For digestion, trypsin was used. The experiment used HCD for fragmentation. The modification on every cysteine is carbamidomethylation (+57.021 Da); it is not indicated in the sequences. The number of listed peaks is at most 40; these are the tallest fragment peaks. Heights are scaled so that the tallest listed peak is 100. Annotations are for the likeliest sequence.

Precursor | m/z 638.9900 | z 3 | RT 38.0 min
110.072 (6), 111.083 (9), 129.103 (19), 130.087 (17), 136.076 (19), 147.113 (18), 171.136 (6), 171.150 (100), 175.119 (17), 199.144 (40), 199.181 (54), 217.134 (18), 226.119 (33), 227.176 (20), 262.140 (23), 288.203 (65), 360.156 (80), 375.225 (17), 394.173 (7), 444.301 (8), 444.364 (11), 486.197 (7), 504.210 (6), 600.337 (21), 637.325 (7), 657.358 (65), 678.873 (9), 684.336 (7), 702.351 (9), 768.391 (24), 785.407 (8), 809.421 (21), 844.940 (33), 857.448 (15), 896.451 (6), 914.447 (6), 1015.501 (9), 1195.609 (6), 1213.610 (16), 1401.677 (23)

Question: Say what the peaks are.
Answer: y1 = 147.113; y2 = 262.140; y3 = 375.225; y5 = 600.337; y6 = 657.358; y9 = 1015.501; y11 = 1213.610; b2 = 199.144; b7 = 702.351; y1-H2O = 129.103; y1-NH3 = 130.087; y7-NH3 = 768.391; y8-H2O = 896.451; b7-H2O = 684.336; a2 = 171.150; internal-PQ = 226.119; internal-PFD = 360.156

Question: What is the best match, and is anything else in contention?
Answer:
1) VVGSPFDPTTEQGPQIDK | 99%